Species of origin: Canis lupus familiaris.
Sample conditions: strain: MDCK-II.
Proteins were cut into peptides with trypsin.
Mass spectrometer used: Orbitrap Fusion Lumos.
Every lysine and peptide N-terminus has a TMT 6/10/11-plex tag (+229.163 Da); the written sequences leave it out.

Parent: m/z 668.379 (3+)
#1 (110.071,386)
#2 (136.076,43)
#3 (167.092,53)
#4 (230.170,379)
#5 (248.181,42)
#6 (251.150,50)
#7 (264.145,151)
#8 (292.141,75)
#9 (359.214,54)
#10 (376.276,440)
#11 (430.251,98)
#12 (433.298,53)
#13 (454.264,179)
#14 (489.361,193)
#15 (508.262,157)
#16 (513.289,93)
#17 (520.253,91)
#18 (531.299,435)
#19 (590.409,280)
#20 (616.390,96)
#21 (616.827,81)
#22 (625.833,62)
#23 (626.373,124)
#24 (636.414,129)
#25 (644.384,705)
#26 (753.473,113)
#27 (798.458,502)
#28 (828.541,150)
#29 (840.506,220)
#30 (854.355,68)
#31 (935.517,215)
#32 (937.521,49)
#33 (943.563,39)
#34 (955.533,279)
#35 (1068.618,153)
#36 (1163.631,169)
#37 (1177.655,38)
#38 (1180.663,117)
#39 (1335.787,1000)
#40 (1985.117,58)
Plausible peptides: {"EATIPGHLN(deam)SYTIK": "99%"}
Modified residues: deamidation on N9
Elemental formula: C85[13C]8H149N19[15N]2O27
Monoisotopic mass: 2002.1141 Da
Share of listed intensity explained: 71%
Bond coverage: 12 of 13
From protein: Fibronectin (FN1, Q28275)
Location: 620-633
Organism: Canis lupus
Neutral mass: 2002.115 Da
Order not shown by the fragments: P5-G6
Ions assigned:
#1 (110.071,386) immonium H
#2 (136.076,43) immonium Y
#3 (167.092,53) unassigned
#4 (230.170,379) whole tag
#5 (248.181,42) unassigned
#6 (251.150,50) internal HL
#7 (264.145,151) unassigned
#8 (292.141,75) internal PGH
#9 (359.214,54) b1
#10 (376.276,440) y1
#11 (430.251,98) b2
#12 (433.298,53) unassigned
#13 (454.264,179) unassigned
#14 (489.361,193) y2
#15 (508.262,157) unassigned
#16 (513.289,93) b3-H2O
#17 (520.253,91) internal PGHLN(deam)
#18 (531.299,435) b3
#19 (590.409,280) y3
#20 (616.390,96) a4
#21 (616.827,81) b10-H2O²⁺
#22 (625.833,62) b10²⁺
#23 (626.373,124) b4-H2O
#24 (636.414,129) unassigned
#25 (644.384,705) b4
#26 (753.473,113) y4
#27 (798.458,502) b6
#28 (828.541,150) unassigned
#29 (840.506,220) y5
#30 (854.355,68) unassigned
#31 (935.517,215) b7
#32 (937.521,49) y6-H2O
#33 (943.563,39) unassigned
#34 (955.533,279) y6
#35 (1068.618,153) y7
#36 (1163.631,169) b9
#37 (1177.655,38) unassigned
#38 (1180.663,117) unassigned
#39 (1335.787,1000) unassigned
#40 (1985.117,58) unassigned